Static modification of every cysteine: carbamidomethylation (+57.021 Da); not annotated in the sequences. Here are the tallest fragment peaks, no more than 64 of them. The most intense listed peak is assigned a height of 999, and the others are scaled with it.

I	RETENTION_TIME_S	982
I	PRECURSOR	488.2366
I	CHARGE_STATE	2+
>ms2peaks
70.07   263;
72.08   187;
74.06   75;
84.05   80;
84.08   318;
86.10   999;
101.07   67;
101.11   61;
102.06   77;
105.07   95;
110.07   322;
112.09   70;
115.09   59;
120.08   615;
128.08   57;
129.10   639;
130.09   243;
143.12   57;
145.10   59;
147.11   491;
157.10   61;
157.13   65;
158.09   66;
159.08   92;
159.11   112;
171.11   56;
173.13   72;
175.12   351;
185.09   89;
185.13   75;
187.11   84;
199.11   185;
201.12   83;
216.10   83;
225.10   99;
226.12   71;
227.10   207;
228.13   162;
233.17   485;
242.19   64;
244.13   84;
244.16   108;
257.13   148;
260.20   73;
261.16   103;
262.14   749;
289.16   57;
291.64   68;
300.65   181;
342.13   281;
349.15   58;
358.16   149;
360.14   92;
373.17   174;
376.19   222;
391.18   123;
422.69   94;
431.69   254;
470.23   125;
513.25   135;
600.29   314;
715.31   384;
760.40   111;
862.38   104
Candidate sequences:
* LFDSHSNR (prob. 0.99)
Chemical formula: C41H62N14O14 | Precursor error: +1.7 ppm | Explained intensity: 46% | Protein match: Chitin-binding domain protein cbd-1 (cbd-1, O45599) | Protein positions: 1065-1072 | Taxon: Caenorhabditis elegans
Labelled peaks:
imm L/I 86.10
imm H 110.07
imm R-NH3 112.09
imm F 120.08
y1-NH3 158.09
y1 175.12
internal SH 225.10
a2 233.17
y4++ 257.13
b2 261.16
y2 289.16
b5-H2O++ 291.64
b5++ 300.65
y6-H2O++ 349.15
y6++ 358.16
b3 376.19
y7-H2O++ 422.69
y7++ 431.69
y4 513.25
b5 600.29
y6 715.31
y7 862.38

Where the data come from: The study's record names Caenorhabditis elegans and Homo sapiens. The peptides result from digestion with trypsin. MS instrument: Q Exactive HF | fragmentation: HCD.